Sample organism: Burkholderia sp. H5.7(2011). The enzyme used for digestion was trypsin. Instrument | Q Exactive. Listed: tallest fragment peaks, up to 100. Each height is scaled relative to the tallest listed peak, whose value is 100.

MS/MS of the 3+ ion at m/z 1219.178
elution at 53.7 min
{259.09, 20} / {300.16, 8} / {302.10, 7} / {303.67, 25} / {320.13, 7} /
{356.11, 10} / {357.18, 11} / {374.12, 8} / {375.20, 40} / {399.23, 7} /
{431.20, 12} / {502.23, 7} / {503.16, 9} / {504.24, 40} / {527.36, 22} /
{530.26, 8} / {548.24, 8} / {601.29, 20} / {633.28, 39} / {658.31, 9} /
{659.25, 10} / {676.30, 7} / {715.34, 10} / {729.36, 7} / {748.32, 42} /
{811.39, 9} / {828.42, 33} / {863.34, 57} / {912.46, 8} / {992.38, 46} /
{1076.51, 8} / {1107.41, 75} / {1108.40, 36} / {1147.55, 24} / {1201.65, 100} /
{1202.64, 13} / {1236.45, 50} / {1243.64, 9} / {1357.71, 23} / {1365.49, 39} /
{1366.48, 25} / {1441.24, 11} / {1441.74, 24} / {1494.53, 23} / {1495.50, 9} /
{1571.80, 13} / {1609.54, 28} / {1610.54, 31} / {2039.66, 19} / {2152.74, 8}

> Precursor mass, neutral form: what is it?
Multiplying (m/z − 1.00728) by 3 gives a neutral mass of 3654.512 Da.

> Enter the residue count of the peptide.
The peptide has 32 residues.

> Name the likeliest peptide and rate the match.
VAVEMANLTM[Oxidation]ALDQLGDEEDEEEDEDDEEERA - confident

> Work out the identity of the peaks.
1107.41 is y9, 863.34 is y7, 1236.45 is y10, 992.38 is y8, 748.32 is y6, 375.20 is y3, 504.24 is y4, 1365.49 is y11, 633.28 is y5, 828.42 is b8, 1610.54 is y13+i, 1609.54 is y13, 1147.55 is b11, 1494.53 is y12, 259.09 is internal EE, 601.29 is b6, 2039.66 is y17, 431.20 is internal AVEM, 357.18 is internal LDQ, 715.34 is b7, 356.11 is internal DEE-18, 503.16 is internal EEDE, 811.39 is b8-17, 912.46 is b9-17, 300.16 is internal AVE, 2152.74 is y18, 374.12 is internal DEE, 1076.51 is b10, 530.26 is b5, 320.13 is internal TM[Oxidation]A, 399.23 is b4, 302.10 is internal GDE